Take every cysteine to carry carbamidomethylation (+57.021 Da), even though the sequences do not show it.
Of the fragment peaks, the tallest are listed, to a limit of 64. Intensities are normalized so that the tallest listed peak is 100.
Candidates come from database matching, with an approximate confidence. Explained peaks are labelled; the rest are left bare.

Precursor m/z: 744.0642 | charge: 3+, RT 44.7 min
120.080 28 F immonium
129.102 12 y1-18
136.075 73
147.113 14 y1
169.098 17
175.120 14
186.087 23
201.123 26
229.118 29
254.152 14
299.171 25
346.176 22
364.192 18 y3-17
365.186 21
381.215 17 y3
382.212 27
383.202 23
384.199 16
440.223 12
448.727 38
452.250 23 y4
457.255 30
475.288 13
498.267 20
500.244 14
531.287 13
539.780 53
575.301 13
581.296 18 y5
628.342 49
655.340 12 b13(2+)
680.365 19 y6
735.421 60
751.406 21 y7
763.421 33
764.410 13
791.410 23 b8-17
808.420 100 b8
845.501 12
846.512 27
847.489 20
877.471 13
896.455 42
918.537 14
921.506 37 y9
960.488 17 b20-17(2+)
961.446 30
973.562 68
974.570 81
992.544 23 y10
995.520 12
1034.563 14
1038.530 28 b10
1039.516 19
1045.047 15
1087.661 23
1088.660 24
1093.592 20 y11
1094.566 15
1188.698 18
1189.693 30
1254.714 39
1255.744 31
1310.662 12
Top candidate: AAPLSRDPTEVTAIGAVEASFK (0.99)
Calculated mass: 2229.1641 Da; Protein: Pyruvate kinase PKLR (Pklr, P53657); Residues: 444-465; Observed mass: 2229.171 Da

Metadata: Sample from Mus musculus. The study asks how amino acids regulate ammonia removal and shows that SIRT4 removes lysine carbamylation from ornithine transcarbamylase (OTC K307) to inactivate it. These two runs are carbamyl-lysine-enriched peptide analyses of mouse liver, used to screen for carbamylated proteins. Digest: trypsin. Fragmentation by HCD; spectra measured on Orbitrap Fusion Lumos.